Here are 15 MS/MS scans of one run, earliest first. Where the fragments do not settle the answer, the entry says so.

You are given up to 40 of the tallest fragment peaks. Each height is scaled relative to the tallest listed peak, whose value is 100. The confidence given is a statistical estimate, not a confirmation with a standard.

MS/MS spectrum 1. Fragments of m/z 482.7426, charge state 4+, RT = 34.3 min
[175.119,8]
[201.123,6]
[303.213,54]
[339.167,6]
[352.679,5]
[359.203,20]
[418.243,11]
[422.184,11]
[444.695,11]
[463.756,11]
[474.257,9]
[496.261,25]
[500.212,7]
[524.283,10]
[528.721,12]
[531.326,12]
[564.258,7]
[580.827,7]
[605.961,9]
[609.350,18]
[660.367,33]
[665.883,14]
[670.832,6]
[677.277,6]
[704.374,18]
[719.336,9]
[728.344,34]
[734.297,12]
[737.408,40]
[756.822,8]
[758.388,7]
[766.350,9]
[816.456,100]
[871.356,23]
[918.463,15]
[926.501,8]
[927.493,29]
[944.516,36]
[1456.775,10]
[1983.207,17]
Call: LSGSKDSN[Deamidated]GHQGVELDKR (0.95)
Monoisotopic mass: 1926.9395 Da
Peak labels:
y1: 175.119
b2: 201.123
y2: 303.213
y3: 418.243
y8-H2O++: 463.756
y4: 531.326
y5: 660.367
y12++: 670.832
y13-H2O++: 719.336
y13++: 728.344
y7: 816.456
y8-H2O: 926.501
y8-NH3: 927.493
y8: 944.516

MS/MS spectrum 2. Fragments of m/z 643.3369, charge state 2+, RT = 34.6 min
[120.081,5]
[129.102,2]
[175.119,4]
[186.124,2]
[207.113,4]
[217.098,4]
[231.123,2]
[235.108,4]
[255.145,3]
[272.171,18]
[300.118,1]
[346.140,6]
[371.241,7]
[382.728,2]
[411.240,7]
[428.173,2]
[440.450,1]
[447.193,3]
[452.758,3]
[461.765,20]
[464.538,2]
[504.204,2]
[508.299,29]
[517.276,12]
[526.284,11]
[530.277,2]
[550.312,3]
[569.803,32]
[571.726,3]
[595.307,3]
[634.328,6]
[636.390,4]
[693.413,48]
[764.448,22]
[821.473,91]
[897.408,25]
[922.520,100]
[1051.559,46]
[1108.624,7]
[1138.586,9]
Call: FSETGAGKHVPR (0.99)
Monoisotopic mass: 1284.6575 Da
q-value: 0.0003
Peptide ends: one end was not made by the enzyme
Peak labels:
Imm-F: 120.081
y1: 175.119
internal GK: 186.124
a2: 207.113
b2-H2O: 217.098
b2: 235.108
y2-NH3: 255.145
y2: 272.171
b3-H2O: 346.140
y3: 371.241
y7++: 382.728
y8++: 411.240
b4-H2O: 447.193
y9-H2O++: 452.758
y9++: 461.765
b5-H2O: 504.204
y4: 508.299
y10-H2O++: 517.276
y10++: 526.284
y11++: 569.803
prec-H2O++: 634.328
y5: 636.390
y6: 693.413
y7: 764.448
y8: 821.473
b9-H2O: 897.408
y9: 922.520
y10: 1051.559
y11: 1138.586

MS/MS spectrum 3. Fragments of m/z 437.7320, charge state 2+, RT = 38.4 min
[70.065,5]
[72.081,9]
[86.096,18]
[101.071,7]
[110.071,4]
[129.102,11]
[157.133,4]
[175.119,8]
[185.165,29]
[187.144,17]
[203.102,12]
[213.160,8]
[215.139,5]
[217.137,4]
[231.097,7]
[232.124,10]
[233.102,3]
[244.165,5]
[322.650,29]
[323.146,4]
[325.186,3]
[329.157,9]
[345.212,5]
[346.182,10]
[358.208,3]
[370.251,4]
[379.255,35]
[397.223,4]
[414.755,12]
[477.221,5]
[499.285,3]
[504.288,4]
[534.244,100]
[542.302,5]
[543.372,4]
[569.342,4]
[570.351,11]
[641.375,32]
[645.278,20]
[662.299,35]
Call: VLQGMNGR (0.99)
Monoisotopic mass: 873.4491 Da
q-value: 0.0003
Peptide ends: one end was not made by the enzyme
Peak labels:
Imm-V: 72.081
Imm-L/I: 86.096
Imm-Q: 101.071
y1: 175.119
a2: 185.165
b2: 213.160
y6-NH3++: 323.146
y3-NH3: 329.157
y3: 346.182
y4: 477.221
y5: 534.244
y6-NH3: 645.278
y6: 662.299

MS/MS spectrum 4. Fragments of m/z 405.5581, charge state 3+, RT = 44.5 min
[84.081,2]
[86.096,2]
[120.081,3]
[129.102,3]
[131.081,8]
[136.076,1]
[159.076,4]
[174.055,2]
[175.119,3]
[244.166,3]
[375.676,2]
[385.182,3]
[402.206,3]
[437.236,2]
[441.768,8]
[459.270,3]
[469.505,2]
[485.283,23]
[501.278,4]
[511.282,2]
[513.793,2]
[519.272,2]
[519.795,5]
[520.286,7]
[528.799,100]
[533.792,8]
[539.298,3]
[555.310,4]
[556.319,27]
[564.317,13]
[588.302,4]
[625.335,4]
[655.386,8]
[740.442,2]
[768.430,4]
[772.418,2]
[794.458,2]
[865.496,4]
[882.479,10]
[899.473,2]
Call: SASSARVPGLNR (0.99)
Monoisotopic mass: 1213.6527 Da
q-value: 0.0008
Peptide ends: one end was not made by the enzyme
Peak labels:
Imm-L/I: 86.096
a2: 131.081
b2: 159.076
y1: 175.119
internal SSAR: 402.206
y8++: 441.768
y4: 459.270
y9++: 485.283
y10-H2O++: 519.795
y10-NH3++: 520.286
y10++: 528.799
y5-NH3: 539.298
y11-H2O++: 555.310
y5: 556.319
y11++: 564.317
y6: 655.386
y7-NH3: 794.458
y8-NH3: 865.496

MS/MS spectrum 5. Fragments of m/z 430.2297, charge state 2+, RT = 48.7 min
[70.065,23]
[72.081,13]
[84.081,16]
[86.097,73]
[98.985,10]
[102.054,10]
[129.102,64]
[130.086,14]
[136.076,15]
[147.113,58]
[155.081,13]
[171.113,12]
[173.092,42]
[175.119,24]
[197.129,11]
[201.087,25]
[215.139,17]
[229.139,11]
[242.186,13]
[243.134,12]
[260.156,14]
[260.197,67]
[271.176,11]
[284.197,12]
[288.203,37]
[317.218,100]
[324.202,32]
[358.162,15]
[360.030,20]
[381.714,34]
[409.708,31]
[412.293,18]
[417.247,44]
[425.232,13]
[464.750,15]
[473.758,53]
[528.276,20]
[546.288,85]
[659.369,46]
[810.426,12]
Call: AEIEELR (0.50) / AELEELR (0.50)
These differ only by I and L, which have the same mass.
Peak labels under the best match:
Imm-L/I: 86.097
Imm-E: 102.054
a2: 173.092
y1: 175.119
b2: 201.087
y2-NH3: 271.176
y2: 288.203
y3: 417.247
y4-H2O: 528.276
y4: 546.288
y5: 659.369

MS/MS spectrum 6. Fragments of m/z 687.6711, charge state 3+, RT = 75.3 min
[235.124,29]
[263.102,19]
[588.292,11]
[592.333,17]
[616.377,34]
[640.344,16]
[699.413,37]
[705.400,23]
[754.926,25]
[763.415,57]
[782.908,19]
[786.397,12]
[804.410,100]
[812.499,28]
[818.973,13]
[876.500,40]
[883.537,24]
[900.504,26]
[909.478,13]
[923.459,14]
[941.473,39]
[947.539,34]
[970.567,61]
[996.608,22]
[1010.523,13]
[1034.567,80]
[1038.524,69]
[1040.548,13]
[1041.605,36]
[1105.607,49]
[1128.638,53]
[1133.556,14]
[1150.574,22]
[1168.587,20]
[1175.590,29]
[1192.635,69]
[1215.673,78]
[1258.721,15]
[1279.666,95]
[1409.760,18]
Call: FDSFGDLSSASAIM[Oxidation]GNAKVK (0.99)
Monoisotopic mass: 2059.9885 Da
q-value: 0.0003
Peptide ends: one end was not made by the enzyme
Peak labels:
b2: 263.102
y6: 616.377
y13++: 640.344
y7-CH4SO: 699.413
y7: 763.415
y16++: 782.908
y8-CH4SO: 812.499
y8: 876.500
y9-CH4SO: 883.537
y9: 947.539
y10-CH4SO: 970.567
y10: 1034.567
y11-CH4SO: 1041.605
y11: 1105.607
y12-CH4SO: 1128.638
y12-NH3: 1175.590
y12: 1192.635
y13-CH4SO: 1215.673
y13: 1279.666

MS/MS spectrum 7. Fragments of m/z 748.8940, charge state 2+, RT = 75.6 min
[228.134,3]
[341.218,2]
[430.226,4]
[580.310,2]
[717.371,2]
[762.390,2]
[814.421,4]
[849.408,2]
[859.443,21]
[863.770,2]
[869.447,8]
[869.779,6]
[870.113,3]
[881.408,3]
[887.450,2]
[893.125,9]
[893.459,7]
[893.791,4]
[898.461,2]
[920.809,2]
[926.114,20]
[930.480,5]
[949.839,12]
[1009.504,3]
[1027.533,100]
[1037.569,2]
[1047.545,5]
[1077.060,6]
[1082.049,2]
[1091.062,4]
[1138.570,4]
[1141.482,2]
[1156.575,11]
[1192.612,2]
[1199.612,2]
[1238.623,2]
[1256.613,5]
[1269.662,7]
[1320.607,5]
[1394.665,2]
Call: LNLEPAPGFTANPR (0.90)
Monoisotopic mass: 1495.7783 Da
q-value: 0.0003
Peptide ends: one end was not made by the enzyme
Peak labels:
b2: 228.134
b3: 341.218
y8++: 430.226
y7: 762.390
y8: 859.443
y9: 930.480
y10: 1027.533
y11-H2O: 1138.570
y11: 1156.575
y12: 1269.662

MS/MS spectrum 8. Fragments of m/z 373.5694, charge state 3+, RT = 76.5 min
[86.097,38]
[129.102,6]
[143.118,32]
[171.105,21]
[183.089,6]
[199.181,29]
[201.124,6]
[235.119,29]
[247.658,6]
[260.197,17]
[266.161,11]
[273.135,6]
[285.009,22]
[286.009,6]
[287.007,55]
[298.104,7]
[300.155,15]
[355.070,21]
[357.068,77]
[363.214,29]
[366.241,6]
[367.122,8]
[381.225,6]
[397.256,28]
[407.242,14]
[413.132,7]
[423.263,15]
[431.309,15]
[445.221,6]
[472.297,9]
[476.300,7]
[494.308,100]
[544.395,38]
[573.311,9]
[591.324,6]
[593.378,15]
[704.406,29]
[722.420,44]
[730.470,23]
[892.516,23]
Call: LIGIEVPHKL (0.99)
Monoisotopic mass: 1117.6859 Da
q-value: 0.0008
Peptide ends: one end was not made by the enzyme
Peak labels:
Imm-L/I: 86.097
a2: 199.181
y4++: 247.658
y2: 260.197
internal GIE: 300.155
internal PHK: 363.214
y3: 397.256
y4-H2O: 476.300
y4: 494.308
y5: 593.378
y6-H2O: 704.406
y6: 722.420

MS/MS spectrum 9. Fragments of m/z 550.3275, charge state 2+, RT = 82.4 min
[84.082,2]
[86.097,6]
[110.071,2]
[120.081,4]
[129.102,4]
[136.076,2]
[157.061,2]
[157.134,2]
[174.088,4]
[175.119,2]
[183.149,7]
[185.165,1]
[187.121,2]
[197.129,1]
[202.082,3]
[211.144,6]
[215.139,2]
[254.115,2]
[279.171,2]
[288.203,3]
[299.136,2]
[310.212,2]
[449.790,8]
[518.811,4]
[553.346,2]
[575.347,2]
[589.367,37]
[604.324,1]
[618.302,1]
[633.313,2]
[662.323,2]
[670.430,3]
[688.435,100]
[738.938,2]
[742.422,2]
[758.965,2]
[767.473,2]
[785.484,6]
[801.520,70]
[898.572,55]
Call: NSPLVSRLTL (0.85)
Monoisotopic mass: 1098.6397 Da
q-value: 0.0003
Peptide ends: one end was not made by the enzyme
Peak labels:
Imm-L/I: 86.097
a2: 174.088
internal PL-CO: 183.149
b2: 202.082
internal PL: 211.144
y2-H2O: 215.139
b3: 299.136
internal PLV: 310.212
y8++: 449.790
internal PLVSR: 553.346
y5: 589.367
y6-H2O: 670.430
y6: 688.435
y7: 801.520
y8: 898.572

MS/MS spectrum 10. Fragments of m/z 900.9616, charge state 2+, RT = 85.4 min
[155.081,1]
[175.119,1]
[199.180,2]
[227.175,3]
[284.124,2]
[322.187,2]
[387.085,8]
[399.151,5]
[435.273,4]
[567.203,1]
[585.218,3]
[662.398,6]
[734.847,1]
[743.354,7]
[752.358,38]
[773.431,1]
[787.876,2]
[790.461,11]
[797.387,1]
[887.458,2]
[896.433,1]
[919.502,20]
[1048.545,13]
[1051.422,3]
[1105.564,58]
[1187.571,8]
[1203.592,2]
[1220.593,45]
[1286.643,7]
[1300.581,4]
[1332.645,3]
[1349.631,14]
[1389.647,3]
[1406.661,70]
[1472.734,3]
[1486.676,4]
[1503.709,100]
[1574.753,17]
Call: LLAPGEDGEEQNIIFR (0.99)
Monoisotopic mass: 1799.9054 Da
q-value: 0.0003
Peptide ends: one end was not made by the enzyme
Peak labels:
internal PG: 155.081
y1: 175.119
a2: 199.180
b2: 227.175
internal PGE: 284.124
y2: 322.187
internal PGED: 399.151
y3: 435.273
internal PGEDGE: 585.218
y5: 662.398
y13-H2O++: 743.354
y13++: 752.358
y6-NH3: 773.431
y14++: 787.876
y6: 790.461
y7: 919.502
y8: 1048.545
y9: 1105.564
y10: 1220.593
y11: 1349.631
y12: 1406.661
y13-NH3: 1486.676
y13: 1503.709
y14: 1574.753

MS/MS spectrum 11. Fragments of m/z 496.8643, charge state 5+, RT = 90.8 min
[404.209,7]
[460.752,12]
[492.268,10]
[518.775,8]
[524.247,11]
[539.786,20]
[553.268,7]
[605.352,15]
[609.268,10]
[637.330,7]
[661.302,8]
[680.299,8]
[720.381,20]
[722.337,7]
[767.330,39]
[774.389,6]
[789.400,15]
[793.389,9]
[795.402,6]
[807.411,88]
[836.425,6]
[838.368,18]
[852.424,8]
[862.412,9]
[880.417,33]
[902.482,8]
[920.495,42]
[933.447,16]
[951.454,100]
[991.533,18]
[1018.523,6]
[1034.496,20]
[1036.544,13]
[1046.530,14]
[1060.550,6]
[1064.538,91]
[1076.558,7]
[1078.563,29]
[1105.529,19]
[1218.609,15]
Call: LASAAGHLDDLPGALSALSDLHAHK (0.90)
Monoisotopic mass: 2479.2819 Da
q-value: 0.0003
Peptide ends: one end was not made by the enzyme
Peak labels:
y7++: 404.209
y8++: 460.752
y4: 492.268
y10++: 539.786
y5: 605.352
y6: 720.381
y7-H2O: 789.400
y7: 807.411
b9: 836.425
y8-H2O: 902.482
y8: 920.495
b10-H2O: 933.447
b10: 951.454
y9: 991.533
a11: 1036.544
b11-H2O: 1046.530
y10-H2O: 1060.550
b11: 1064.538
y10: 1078.563
b13: 1218.609

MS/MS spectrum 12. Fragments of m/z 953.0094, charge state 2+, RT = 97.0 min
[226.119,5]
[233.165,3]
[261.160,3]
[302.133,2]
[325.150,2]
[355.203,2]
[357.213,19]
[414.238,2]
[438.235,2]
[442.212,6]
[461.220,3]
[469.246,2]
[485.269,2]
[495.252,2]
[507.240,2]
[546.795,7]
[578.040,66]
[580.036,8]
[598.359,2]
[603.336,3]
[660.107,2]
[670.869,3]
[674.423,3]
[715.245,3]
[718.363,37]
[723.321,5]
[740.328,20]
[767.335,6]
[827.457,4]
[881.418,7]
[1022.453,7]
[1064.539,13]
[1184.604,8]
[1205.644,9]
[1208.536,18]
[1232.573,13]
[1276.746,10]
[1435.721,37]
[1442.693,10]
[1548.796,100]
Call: KVADALASAAGHLDDLPGAL (0.90)
Monoisotopic mass: 1904.0003 Da
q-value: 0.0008
Peptide ends: one end was not made by the enzyme
Peak labels:
internal PGA: 226.119
y4: 357.213
b4: 414.238
b5: 485.269
y10-H2O++: 495.252
b12++: 546.795
b6: 598.359
b13++: 603.336
b15++: 718.363
b9: 827.457
b13: 1205.644
b15: 1435.721
b16: 1548.796

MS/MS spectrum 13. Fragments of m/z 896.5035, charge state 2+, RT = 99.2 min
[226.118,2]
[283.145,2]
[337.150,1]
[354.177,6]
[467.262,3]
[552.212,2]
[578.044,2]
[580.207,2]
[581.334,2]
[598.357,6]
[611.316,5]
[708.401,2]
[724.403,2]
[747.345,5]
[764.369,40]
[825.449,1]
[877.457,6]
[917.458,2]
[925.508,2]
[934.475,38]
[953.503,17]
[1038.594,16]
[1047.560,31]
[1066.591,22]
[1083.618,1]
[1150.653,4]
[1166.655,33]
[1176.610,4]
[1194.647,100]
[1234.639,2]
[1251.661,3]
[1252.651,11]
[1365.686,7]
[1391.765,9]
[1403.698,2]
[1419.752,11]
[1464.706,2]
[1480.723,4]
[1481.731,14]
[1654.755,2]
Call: LRPEDITQIQPQQLL (0.99)
Monoisotopic mass: 1790.9890 Da
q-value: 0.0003
Peptide ends: one end was not made by the enzyme
Peak labels:
internal QPQ: 354.177
internal QIQP: 467.262
y5-NH3: 581.334
y5: 598.357
b5: 611.316
b6: 724.403
b7: 825.449
a8: 925.508
b8: 953.503
a9: 1038.594
b9: 1066.591
a10: 1166.655
b10: 1194.647
a12: 1391.765
b12: 1419.752

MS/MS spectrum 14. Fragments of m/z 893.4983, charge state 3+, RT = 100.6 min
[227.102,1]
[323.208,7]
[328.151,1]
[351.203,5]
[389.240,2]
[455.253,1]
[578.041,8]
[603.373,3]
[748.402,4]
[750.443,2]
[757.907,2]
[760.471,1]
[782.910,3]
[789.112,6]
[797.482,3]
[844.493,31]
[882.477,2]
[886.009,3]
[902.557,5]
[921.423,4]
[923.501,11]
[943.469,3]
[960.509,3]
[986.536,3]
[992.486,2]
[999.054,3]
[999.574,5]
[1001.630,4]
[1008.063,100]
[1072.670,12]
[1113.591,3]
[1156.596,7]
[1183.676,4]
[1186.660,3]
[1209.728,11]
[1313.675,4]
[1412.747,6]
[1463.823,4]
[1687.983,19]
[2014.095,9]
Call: ALEPGPVPETPAGGPVHAVTVVTLLEK (0.90)
Monoisotopic mass: 2677.4691 Da
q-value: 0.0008
Peptide ends: one end was not made by the enzyme
Peak labels:
internal EP: 227.102
internal PET: 328.151
internal PGPV: 351.203
y3: 389.240
y5: 603.373
y24+++: 789.112
y17++: 844.493
y18-H2O++: 886.009
y8: 902.557
y20-H2O++: 999.054
y9: 1001.630
y20++: 1008.063
y10: 1072.670
y11: 1209.728
y17: 1687.983

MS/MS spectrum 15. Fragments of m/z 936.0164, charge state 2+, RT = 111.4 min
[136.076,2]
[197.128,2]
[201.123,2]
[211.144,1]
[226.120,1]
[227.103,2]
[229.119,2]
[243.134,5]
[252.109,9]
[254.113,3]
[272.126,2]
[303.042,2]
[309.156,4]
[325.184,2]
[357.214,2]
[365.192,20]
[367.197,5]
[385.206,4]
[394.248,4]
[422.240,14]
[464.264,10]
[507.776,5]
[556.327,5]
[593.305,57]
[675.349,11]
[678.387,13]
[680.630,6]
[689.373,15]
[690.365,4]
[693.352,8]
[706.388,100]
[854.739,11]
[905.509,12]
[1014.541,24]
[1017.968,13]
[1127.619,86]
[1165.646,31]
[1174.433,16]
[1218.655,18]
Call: NHLVEIPPNLPSSLVEL (0.90)
Monoisotopic mass: 1870.0200 Da
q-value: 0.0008
Peptide ends: one end was not made by the enzyme
Peak labels:
internal SL: 201.123
internal IP: 211.144
internal VE: 229.119
y2-H2O: 243.134
b2: 252.109
internal PSS-H2O: 254.113
internal PSS: 272.126
internal PPN: 309.156
b3: 365.192
internal LPSS: 385.206
internal IPPN: 422.240
b4: 464.264
b9++: 507.776
b5: 593.305
b6-NH3: 689.373
b6: 706.388
b9: 1014.541
b10: 1127.619
y11: 1165.646

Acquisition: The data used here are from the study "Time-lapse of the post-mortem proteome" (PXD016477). The sample was sourced from Mus musculus. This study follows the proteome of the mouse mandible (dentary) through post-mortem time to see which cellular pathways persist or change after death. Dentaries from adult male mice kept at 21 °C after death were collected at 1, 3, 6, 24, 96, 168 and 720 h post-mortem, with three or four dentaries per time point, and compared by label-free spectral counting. The digest was prepared with trypsin. Analysis was carried out on Q Exactive.